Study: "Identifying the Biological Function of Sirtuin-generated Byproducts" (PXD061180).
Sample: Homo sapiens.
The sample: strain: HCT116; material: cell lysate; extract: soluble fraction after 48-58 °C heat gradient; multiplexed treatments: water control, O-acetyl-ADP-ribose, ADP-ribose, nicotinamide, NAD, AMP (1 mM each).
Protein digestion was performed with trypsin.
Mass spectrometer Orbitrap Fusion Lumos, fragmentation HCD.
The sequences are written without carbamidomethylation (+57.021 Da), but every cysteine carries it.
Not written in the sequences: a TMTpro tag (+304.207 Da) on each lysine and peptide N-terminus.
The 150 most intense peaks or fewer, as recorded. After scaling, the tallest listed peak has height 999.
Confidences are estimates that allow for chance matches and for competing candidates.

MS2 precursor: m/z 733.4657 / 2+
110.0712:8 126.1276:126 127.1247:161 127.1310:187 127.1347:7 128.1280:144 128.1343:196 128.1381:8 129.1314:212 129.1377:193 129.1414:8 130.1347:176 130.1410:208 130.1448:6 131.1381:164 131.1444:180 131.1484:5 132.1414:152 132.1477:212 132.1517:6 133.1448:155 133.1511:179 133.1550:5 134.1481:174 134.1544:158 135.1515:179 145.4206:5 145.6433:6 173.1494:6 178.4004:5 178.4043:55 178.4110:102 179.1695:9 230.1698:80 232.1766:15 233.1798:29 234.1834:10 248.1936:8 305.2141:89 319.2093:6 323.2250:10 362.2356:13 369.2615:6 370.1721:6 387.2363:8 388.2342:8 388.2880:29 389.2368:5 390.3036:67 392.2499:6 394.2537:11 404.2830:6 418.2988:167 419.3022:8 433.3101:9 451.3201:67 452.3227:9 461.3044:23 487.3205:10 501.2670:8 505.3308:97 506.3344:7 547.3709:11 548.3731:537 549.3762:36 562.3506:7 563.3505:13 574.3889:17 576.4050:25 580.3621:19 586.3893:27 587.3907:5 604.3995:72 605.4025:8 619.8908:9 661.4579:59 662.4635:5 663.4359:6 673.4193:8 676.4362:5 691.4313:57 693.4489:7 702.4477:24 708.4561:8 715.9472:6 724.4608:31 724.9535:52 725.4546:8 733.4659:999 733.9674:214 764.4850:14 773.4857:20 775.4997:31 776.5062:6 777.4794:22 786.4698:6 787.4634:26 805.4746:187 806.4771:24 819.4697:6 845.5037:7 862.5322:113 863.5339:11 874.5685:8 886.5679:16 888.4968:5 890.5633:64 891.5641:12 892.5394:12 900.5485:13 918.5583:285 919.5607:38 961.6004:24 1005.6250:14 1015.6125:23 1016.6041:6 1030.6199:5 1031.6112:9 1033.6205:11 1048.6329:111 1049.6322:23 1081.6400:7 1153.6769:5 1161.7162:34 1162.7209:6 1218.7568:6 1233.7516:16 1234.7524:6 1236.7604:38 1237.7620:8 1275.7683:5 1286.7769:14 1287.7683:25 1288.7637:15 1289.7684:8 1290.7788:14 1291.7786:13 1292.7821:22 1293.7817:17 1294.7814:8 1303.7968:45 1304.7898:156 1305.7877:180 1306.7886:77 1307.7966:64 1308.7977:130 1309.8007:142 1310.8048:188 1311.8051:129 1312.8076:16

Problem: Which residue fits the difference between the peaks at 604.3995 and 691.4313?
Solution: A difference of 87.0318 is observed; it matches serine (S), residue mass 87.0320.

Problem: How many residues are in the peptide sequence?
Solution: Residue count: 8.

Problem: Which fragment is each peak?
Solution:
  451.3201 y1 +K
  548.3731 y2 +P
  661.4579 y3 +L
  775.4997 y4 +N
  862.5322 y5 +S
  961.6004 y6 +V
  1048.6329 y7 +S
  418.2988 b1 +I
  505.3308 b2 +S
  604.3995 b3 +V
  691.4313 b4 +S
  805.4746 b5 +N
  918.5583 b6 +L
  1015.6125 b7 +P
  433.3101 y1-H2O
  845.5037 y5-NH3
  1030.6199 y7-H2O
  1031.6112 y7-NH3
  487.3205 b2-H2O
  586.3893 b3-H2O
  673.4193 b4-H2O
  787.4634 b5-H2O
  900.5485 b6-H2O
  390.3036 a1
  576.4050 a3
  663.4359 a4
  777.4794 a5
  890.5633 a6
  724.4608 precursor-H2O++
  724.9535 precursor-NH3++
  733.4659 precursor++
  305.2141 intact tag
  126.1276 reporter ion
  127.1247 reporter ion
  127.1310 reporter ion
  127.1347 reporter ion
  128.1280 reporter ion
  128.1343 reporter ion
  128.1381 reporter ion
  129.1314 reporter ion
  129.1377 reporter ion
  129.1414 reporter ion
  130.1347 reporter ion
  130.1410 reporter ion
  130.1448 reporter ion
  131.1381 reporter ion
  131.1444 reporter ion
  131.1484 reporter ion
  132.1414 reporter ion
  132.1477 reporter ion
  132.1517 reporter ion
  133.1448 reporter ion
  133.1511 reporter ion
  133.1550 reporter ion
  134.1481 reporter ion
  134.1544 reporter ion
  135.1515 reporter ion
  419.3022 b1 iso1
  452.3227 y1 iso1
  506.3344 b2 iso1
  549.3762 y2 iso1
  587.3907 b3-H2O iso1
  605.4025 b3 iso1
  662.4635 y3 iso1
  725.4546 precursor-NH3++ iso1
  733.9674 precursor++ iso1
  776.5062 y4 iso1
  806.4771 b5 iso1
  863.5339 y5 iso1
  891.5641 a6 iso1
  919.5607 b6 iso1
  1049.6322 y7 iso1

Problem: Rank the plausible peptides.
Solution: ISVSNLPK, 99%

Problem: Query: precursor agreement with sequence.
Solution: The computed m/z is 733.4653; the error is therefore +0.5 ppm.

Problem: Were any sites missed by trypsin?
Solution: Missed sites: 0.

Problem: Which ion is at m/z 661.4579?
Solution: The ion y3 gives the peak at m/z 661.4579; it corresponds to the last 3 residues (LPK), charge 1+.